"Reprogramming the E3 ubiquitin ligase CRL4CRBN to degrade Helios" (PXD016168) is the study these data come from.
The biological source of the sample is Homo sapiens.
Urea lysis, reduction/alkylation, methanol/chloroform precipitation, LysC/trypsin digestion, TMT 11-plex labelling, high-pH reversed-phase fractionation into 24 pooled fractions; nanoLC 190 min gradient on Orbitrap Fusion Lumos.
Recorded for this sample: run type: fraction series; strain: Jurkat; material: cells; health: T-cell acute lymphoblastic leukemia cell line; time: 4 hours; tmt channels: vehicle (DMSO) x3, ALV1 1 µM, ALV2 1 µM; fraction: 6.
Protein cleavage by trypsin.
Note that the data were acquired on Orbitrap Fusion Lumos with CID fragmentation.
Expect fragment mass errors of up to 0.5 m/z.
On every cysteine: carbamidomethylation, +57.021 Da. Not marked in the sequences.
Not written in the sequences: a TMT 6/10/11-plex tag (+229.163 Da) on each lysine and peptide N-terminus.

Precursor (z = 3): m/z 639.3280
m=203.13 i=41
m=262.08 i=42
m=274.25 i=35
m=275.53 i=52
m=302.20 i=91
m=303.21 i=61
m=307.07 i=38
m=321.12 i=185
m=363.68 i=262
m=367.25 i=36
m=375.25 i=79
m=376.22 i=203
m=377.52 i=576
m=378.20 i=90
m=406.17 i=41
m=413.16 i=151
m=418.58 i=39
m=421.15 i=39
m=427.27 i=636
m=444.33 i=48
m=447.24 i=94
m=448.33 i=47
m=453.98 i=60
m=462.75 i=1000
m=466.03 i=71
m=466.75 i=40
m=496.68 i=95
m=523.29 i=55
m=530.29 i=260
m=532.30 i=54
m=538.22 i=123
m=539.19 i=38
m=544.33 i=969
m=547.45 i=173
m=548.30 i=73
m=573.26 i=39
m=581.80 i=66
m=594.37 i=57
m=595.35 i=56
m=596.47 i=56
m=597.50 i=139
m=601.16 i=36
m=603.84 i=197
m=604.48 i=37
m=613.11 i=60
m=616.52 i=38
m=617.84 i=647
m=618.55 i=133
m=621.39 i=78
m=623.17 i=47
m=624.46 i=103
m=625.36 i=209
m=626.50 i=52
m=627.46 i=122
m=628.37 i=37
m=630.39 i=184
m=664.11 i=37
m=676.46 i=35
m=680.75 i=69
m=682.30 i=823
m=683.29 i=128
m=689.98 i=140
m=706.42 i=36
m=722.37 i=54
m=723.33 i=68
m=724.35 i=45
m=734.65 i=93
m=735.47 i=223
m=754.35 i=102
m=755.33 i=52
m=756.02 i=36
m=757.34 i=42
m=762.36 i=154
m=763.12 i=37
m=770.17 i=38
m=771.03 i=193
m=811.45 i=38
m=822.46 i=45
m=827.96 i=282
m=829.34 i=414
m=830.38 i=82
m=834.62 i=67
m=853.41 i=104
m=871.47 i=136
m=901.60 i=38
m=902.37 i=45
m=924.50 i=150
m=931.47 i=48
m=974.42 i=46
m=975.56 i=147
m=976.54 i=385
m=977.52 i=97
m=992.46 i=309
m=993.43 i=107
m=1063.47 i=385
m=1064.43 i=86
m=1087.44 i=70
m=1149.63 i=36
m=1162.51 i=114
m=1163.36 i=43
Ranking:
1) HCNIVAYFGSYLSR [99%]
Modified residues: only the fixed ones
Precursor mass error: +0.4 ppm
Matched intensity: 61%
Organism: Homo sapiens
Residues the ladder does not order: C2-N3
Ion assignments: y2 (262.08), y3 (375.25), y4 (538.22), y5 (625.36), y6 (682.30), y7 (829.34), y8 (992.46), y8^2 (496.68), y9 (1063.47), y9^2 (532.30), y10 (1162.51), y10^2 (581.80), b1 (367.25), b3^2 (321.12), b4 (754.35), b4^2 (377.52), b5 (853.41), b5^2 (427.27), b6 (924.50), b6^2 (462.75), b7 (1087.44), b7^2 (544.33), b8^2 (617.84), b10^2 (689.98), b12^2 (827.96), b13^2 (871.47), b11-18^2 (762.36), y4 13C (539.19), y5 13C (626.50), y6 13C (683.29), b4 13C (755.33), y7 13C (830.38), y8 13C (993.43), y9 13C (1064.43), y10 13C (1163.36)